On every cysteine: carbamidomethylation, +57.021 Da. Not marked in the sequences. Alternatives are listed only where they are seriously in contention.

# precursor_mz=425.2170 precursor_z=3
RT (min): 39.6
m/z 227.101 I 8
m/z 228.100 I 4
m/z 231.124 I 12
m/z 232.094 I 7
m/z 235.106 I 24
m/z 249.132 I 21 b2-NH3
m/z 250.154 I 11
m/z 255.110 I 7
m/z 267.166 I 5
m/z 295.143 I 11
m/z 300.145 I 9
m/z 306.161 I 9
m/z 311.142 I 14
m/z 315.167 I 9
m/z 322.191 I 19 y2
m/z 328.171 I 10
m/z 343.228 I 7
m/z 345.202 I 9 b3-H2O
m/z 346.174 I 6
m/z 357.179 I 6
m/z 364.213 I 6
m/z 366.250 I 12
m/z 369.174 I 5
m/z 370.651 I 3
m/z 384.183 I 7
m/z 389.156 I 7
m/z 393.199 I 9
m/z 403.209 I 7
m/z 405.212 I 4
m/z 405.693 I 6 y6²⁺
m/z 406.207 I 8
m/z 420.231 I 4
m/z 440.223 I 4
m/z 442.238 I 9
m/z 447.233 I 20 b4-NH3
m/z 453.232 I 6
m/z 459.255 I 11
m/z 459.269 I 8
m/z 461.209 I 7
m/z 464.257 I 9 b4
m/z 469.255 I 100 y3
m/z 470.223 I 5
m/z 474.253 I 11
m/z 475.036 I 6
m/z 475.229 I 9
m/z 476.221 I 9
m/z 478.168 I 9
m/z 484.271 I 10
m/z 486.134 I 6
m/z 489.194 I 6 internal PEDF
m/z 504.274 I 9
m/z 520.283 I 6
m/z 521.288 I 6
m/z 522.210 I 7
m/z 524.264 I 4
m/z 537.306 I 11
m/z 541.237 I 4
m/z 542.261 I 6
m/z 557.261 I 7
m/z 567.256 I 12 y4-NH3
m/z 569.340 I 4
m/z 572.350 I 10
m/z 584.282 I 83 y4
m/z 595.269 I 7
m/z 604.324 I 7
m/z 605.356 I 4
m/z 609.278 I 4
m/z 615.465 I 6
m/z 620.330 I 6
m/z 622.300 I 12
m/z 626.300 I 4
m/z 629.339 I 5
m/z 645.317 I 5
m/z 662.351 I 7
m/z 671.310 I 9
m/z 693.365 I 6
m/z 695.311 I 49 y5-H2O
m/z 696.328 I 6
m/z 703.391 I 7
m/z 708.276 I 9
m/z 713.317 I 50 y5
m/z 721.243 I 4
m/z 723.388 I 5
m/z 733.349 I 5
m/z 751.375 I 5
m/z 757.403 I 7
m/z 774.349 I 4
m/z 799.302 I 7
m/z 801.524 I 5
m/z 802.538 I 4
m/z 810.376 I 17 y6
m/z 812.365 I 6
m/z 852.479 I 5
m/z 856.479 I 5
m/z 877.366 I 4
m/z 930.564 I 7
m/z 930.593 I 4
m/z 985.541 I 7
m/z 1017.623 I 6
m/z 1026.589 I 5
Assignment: KHPTPEDFFR
Confidence: 99%
Formula: C59H84N16O16
Calculated monoisotopic mass: 1272.6251 Da
Explained intensity: 39%
Bond coverage: 5 of 9
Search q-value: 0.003
Observed mass: 1272.629 Da
Termini: one end was not made by the enzyme
Order not fixed by the main ion series: K1-T4, F9-R10

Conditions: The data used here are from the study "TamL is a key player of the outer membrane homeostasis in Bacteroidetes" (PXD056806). The sample derives from Flavobacterium johnsoniae. The study asks what the TamA-like lipoprotein TamL does in the Bacteroidota Flavobacterium johnsoniae, using an IPTG-controlled TamL depletion strain. Cells were grown with IPTG (TamL expressed) or without it (TamL depleted), and outer membrane fractions and outer membrane vesicles were compared by label-free proteomics, with lipidomics and pull-downs as further analyses. Digested with trypsin. Source instrument: timsTOF Pro.